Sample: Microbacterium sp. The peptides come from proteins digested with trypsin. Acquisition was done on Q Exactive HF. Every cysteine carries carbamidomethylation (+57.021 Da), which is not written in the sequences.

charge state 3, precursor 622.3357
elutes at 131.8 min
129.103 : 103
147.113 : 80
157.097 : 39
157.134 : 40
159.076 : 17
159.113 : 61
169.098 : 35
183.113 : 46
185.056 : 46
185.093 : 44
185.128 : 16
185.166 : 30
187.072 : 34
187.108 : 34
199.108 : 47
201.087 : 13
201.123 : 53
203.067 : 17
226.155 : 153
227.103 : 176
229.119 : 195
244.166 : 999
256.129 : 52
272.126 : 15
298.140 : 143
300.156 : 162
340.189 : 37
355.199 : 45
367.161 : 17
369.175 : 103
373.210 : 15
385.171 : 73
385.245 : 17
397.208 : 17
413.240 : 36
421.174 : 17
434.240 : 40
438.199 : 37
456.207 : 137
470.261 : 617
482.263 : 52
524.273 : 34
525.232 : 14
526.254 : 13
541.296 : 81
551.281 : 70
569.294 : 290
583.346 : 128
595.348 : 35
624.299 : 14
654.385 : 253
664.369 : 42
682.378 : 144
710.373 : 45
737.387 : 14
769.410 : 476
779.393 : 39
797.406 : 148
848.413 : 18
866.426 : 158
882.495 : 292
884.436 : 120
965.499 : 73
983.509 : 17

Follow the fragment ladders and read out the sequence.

Precursor at m/z 622.3357 and 3+, hence neutral mass 1863.985 Da.

y fragments, read from the C-terminus, starting with one water and one proton (19.018):
y1 147.113: +128.095 = K
y2 244.166: +97.053 = P
y3 373.210: +129.044 = E
y4 470.261: +97.051 = P
y5 583.346: +113.085 = L/I
y6 654.385: +71.039 = A
y7 769.410: +115.025 = D
y8 882.495: +113.085 = L/I
From the final y ion to the full peptide (MH+): 982.50 = an unresolved gap

Beginning at a proton (1.007), read the b ions from the N-terminus:
b2 185.093: +184.086 = a mass that would fit P + S
b3 256.129: +71.036 = A
b4 385.171: +129.042 = E
b5 456.207: +71.036 = A
b6 569.294: +113.087 = L/I
b7 682.378: +113.084 = L/I
b8 797.406: +115.028 = D
b9 884.436: +87.030 = S
b10 983.509: +99.073 = V

These steps get as far as {184.086}AEALLDSVLDALPEPK, leaving the gaps open. Any L could be I.

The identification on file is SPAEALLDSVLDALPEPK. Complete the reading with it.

184.086 Da is SP, whose residues add up to 184.085.
The peptide's calculated mass is 1863.983 Da.

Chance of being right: 0.99
Fragment annotation:
  147.113 y1
  244.166 y2
  373.210 y3
  187.108 y3 2+
  470.261 y4
  583.346 y5
  654.385 y6
  769.410 y7
  882.495 y8
  185.093 b2
  256.129 b3
  385.171 b4
  456.207 b5
  569.294 b6
  682.378 b7
  797.406 b8
  884.436 b9
  983.509 b10
  129.103 y1-H2O
  226.155 y2-H2O
  355.199 y3-H2O
  367.161 b4-H2O
  438.199 b5-H2O
  551.281 b6-H2O
  664.369 b7-H2O
  779.393 b8-H2O
  866.426 b9-H2O
  965.499 b10-H2O
  157.097 a2
  541.296 a6
  157.134 AL-CO internal
  159.076 DA-CO internal
  169.098 PA internal
  185.056 DS-H2O internal
  185.128 AL internal
  187.072 DA internal
  199.108 PE-CO internal
  201.087 AE internal
  201.123 LD-CO internal
  203.067 DS internal
  227.103 PE internal
  229.119 LD internal
  272.126 AEA internal
  298.140 PAE internal
  300.156 LDA internal
  340.189 LPE internal
  369.175 PAEA internal
  397.208 DALP internal
  413.240 ALLD internal
  482.263 PAEAL internal
  595.348 PAEALL internal